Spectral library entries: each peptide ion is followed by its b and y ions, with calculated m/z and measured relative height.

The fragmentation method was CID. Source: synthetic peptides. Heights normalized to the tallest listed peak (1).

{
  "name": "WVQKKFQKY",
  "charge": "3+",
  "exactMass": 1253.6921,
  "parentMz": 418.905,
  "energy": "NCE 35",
  "mz": [537.316,534.814,485.279,182.081,286.155,585.303,293.155,357.203,409.240,335.705,310.176,414.214,438.235,542.309,713.398,670.404,841.493,945.531,421.250,817.472],
  "intensity": [1.000,0.908,0.821,0.209,0.154,0.134,0.122,0.102,0.079,0.052,0.051,0.045,0.044,0.040,0.034,0.017,0.007,0.006,0.005,0.003],
  "ion": ["b8^2","y8^2","y7^2","y1","b2","y4","y4^2","y5^2","b6^2","b5^2","y2","b3","y3","b4","y5","b5","y6","b7","y6^2","b6"]
}

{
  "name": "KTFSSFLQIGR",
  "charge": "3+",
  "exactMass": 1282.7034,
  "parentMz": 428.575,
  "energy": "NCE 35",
  "mz": [473.283,345.224,698.351,406.221,232.140,470.250,526.792,293.687,811.435,586.367,237.145,551.282,349.679,367.221,939.493,527.788,410.737,578.311,173.116,454.253,377.218,464.250,175.119,555.303,907.500,230.150,733.436,189.113,820.468],
  "intensity": [1.000,0.846,0.587,0.437,0.422,0.348,0.326,0.205,0.168,0.152,0.141,0.117,0.072,0.068,0.063,0.061,0.058,0.033,0.032,0.029,0.028,0.026,0.021,0.014,0.011,0.008,0.006,0.001,0.001],
  "ion": ["y4","y3","b6","b7^2","y2","b8^2","b9^2","y5^2","b7","y5","y4^2","b5","b6^2","y6^2","b8","y9^2","y7^2","y10^2","y3^2","y8^2","b3","b4","y1","b10^2","y8","b2","y6","b3^2","y7"]
}

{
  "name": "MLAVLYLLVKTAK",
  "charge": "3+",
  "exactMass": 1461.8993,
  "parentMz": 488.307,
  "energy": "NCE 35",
  "mz": [609.895,666.437,574.376,245.132,524.842,468.300,316.169,415.237,218.150,447.293,772.529,546.361,659.445,330.226,528.321,319.198,691.385,804.469,147.113,572.862,1016.621,1048.677,935.592,917.553,224.150],
  "intensity": [1.000,0.312,0.113,0.113,0.109,0.068,0.034,0.030,0.020,0.019,0.011,0.011,0.010,0.010,0.010,0.008,0.006,0.005,0.005,0.004,0.002,0.001,0.001,0.001,0.001],
  "ion": ["y11^2","y12^2","y10^2","b2","y9^2","y8^2","b3","b4","y2","y4","y7","y5","y6","y6^2","b5","y3","b6","b7","y1","b10^2","b9","y9","y8","b8","y4^2"]
}

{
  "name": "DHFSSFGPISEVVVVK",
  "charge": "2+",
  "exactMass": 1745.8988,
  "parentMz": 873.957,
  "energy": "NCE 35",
  "mz": [816.443,1026.619,969.598,1347.752,1173.688,759.461,778.315,1494.820,721.294,1260.720,400.162,751.370,800.904,1501.732,1402.664,701.836,543.386,487.194,672.429,652.301,1600.801,1204.527,1303.595,538.246,988.452,674.380,444.318,345.250,253.093,574.226,602.767,1075.484,587.348,438.188,485.303,246.181,875.368],
  "intensity": [1.000,0.870,0.479,0.462,0.446,0.405,0.322,0.292,0.255,0.253,0.247,0.239,0.231,0.210,0.187,0.172,0.151,0.148,0.137,0.135,0.131,0.130,0.126,0.121,0.119,0.109,0.095,0.095,0.089,0.081,0.066,0.053,0.051,0.040,0.036,0.003,0.002],
  "ion": ["y15^2","y10","y9","y13","y11","y7","b7","y14","b6","y12","b3","b14^2","b15^2","b14","b13","b13^2","y5","b4","y6","b12^2","b15","b11","b12","b10^2","b9","y13^2","y4","y3","b2","b5","b11^2","b10","y11^2","b8^2","y9^2","y2","b8"]
}

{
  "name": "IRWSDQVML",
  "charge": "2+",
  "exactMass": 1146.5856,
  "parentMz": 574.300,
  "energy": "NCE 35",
  "mz": [508.753,517.758,443.233,885.458,263.142,543.304,1016.498,490.269,786.389,362.211,878.408,456.272,658.331,270.192,393.698,1034.509,605.296,692.328,272.156],
  "intensity": [1.000,0.667,0.349,0.306,0.100,0.071,0.070,0.058,0.043,0.032,0.027,0.021,0.020,0.017,0.008,0.008,0.004,0.003,0.002],
  "ion": ["b8^2","y8^2","b7^2","b7","y2","b4","b8","y4","b6","y3","y7","b3","b5","b2","b6^2","y8","y5","y6","b4^2"]
}

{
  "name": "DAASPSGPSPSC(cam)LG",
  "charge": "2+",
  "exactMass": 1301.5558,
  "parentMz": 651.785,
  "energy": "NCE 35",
  "mz": [958.430,345.140,620.271,533.239,770.332,1114.447,1045.462,774.345,529.225,586.247,258.108,954.416,717.324,349.154,436.186,442.193,861.377,187.071,683.299,867.384,189.123,1116.499,1187.536,1227.531],
  "intensity": [1.000,0.447,0.325,0.236,0.234,0.174,0.166,0.164,0.157,0.140,0.125,0.112,0.095,0.083,0.058,0.050,0.041,0.030,0.027,0.022,0.015,0.010,0.004,0.002],
  "ion": ["y10","b4","y6","y5","b9","b12","y11","y8","b6","b7","b3","b11","y7","y3","y4","b5","y9","b2","b8","b10","y2","y12","y13","b13"]
}